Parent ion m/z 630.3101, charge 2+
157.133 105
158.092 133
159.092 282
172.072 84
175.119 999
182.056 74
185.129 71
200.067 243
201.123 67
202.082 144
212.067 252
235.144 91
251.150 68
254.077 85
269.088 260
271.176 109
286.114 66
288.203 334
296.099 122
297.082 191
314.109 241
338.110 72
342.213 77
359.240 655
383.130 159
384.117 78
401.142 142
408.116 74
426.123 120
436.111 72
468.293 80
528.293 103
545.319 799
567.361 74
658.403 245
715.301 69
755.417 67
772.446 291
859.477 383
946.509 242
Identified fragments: 175.119 y1 | 545.319 y4 | 359.240 y3 | 859.477 y7 | 288.203 y2 | 772.446 y6 | 159.092 immonium W | 658.403 y5 | 200.067 b2 | 946.509 y8 | 314.109 b3 | 297.082 b3-NH3 | 383.130 b4-H2O | 202.082 internal NS | 401.142 b4 | 158.092 y1-NH3 | 296.099 b3-H2O | 271.176 y2-NH3 | 157.133 internal AL-CO | 528.293 y4-NH3 | 172.072 a2 | 384.117 b4-NH3 | 342.213 y3-NH3 | 182.056 b2-H2O | 185.129 internal AL | 715.301 b7 | 755.417 y6-NH3 | 286.114 a3
Assignment: (+27.99)-GNNSSNIWALR
Reliability: strong, 90%
Theoretical neutral mass: 1258.6054 Da; Share of listed intensity explained: 83%; Backbone bonds with an ion: 9 of 10; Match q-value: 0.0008; Precursor neutral mass: 1258.606 Da; Order taken from the database: G1-N2

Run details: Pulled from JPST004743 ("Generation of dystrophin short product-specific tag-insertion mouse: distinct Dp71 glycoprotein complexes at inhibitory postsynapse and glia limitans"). Species of origin: Mus musculus. Enzymatic digestion was performed using trypsin. How were the spectra acquired? On Q Exactive, using HCD.